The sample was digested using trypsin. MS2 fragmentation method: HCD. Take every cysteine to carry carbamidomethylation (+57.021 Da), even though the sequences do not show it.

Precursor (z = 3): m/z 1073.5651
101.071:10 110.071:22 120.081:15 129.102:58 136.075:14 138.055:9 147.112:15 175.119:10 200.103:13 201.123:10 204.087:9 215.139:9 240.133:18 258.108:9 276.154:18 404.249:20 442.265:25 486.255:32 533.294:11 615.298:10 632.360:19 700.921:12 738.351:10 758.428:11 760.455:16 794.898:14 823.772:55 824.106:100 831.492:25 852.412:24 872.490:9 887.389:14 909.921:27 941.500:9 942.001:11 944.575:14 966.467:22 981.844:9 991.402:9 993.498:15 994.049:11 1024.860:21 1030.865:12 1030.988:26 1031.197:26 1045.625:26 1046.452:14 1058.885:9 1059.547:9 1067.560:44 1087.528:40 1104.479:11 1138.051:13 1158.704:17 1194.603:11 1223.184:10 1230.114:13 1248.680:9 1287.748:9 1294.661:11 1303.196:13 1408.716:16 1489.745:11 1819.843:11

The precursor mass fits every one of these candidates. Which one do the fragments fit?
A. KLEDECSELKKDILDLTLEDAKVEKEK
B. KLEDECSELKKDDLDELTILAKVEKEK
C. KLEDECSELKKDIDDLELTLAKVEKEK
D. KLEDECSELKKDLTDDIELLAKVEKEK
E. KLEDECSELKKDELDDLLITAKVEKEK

The answer is C, KLEDECSELKKDIDDLELTLAKVEKEK. b and y ions matched in the spectrum: 17 for A, 24 for B, 29 for C, 19 for D and 20 for E.

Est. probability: 99%
Ion assignments: {"129.102": "y1-18", "147.112": "y1", "215.139": "LT internal", "276.154": "y2", "404.249": "y3", "486.255": "b4", "533.294": "y4", "615.298": "b5", "632.360": "y5", "700.921": "y12^2", "738.351": "b12^2", "758.428": "y13^2", "760.455": "y6", "794.898": "b13^2", "831.492": "y7", "852.412": "b14^2", "872.490": "y15^2", "909.921": "b15^2", "944.575": "y8", "966.467": "b16^2", "991.402": "b8", "994.049": "y17^2", "1030.865": "y26^3", "1030.988": "b17^2", "1031.197": "y26^3 iso1", "1045.625": "y9", "1067.560": "prec-18^3", "1087.528": "b18^2", "1104.479": "b9", "1138.051": "b19^2", "1158.704": "y10", "1194.603": "b20^2", "1230.114": "b21^2", "1287.748": "y11"}